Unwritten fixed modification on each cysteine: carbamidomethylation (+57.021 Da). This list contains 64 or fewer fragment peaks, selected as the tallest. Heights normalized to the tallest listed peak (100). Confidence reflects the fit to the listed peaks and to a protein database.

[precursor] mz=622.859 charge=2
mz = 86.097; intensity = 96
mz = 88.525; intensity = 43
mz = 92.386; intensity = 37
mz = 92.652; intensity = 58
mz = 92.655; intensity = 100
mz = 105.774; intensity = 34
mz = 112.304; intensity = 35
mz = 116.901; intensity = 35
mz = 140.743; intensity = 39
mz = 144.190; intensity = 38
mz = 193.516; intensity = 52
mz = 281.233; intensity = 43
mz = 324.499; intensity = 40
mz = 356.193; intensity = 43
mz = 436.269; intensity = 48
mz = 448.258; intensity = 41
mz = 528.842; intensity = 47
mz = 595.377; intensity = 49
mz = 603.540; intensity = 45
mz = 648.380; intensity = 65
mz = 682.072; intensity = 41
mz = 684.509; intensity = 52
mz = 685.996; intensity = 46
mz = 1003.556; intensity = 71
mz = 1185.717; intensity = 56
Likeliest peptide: IQNIQPFTKR
How sure: 0.90
Modifications: none; Chemical formula: C56H93N17O15; Theoretical neutral mass: 1243.7037 Da; Matched intensity: 26%; Species: Sparus aurata; Observed mass: 1243.703 Da; Residues whose order the peaks leave open: I1-Q2, I4-Q5, P6-R10
Fragment annotation: 86.097 [immonium L/I] | 1003.556 [y8] | 648.380 [y5] | 436.269 [y7-H2O 2+] | 356.193 [b3]

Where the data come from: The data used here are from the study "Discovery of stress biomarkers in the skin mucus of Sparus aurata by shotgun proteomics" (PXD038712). This one is from Sparus aurata. Recorded for this sample: material: skin mucus; treatment: hypoxia. The enzyme used for digestion was trypsin. Instrument used: Q Exactive.